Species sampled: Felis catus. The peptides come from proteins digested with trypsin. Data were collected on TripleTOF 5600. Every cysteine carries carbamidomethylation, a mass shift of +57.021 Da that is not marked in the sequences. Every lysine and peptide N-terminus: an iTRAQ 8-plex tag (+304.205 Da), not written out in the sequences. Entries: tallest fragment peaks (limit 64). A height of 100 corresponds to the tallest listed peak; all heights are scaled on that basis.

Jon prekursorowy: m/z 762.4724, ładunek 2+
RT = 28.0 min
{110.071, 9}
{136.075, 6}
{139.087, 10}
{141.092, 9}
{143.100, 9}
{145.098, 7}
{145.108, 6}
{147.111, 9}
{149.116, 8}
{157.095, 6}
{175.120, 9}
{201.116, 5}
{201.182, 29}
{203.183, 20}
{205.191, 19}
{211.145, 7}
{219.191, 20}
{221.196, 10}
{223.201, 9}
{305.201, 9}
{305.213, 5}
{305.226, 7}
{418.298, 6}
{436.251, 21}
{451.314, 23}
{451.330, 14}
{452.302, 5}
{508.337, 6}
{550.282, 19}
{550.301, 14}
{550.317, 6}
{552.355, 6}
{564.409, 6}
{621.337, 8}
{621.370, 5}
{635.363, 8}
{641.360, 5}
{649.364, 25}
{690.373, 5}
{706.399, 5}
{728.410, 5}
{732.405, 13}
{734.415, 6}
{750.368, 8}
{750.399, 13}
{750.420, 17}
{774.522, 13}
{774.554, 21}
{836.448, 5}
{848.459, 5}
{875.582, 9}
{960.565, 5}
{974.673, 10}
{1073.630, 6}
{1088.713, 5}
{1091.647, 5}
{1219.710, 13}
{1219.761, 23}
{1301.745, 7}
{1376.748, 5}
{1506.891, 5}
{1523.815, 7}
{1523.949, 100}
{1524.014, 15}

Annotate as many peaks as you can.
m/z 1523.949: prec
m/z 649.364: b3
m/z 451.314: y1
m/z 436.251: b1
m/z 774.554: y4
m/z 750.420: b4
m/z 550.301: b2
m/z 732.405: b4-H2O
m/z 974.673: y6
m/z 875.582: y5
m/z 564.409: y2
m/z 1073.630: b7
m/z 621.370: a3
m/z 960.565: b6
m/z 305.213: tag ion
m/z 1088.713: y7

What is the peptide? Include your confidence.
MNVTPLLK (very strong)

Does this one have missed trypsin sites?
Zero.

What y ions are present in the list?
y1, y2, y4, y5, y6 and y7.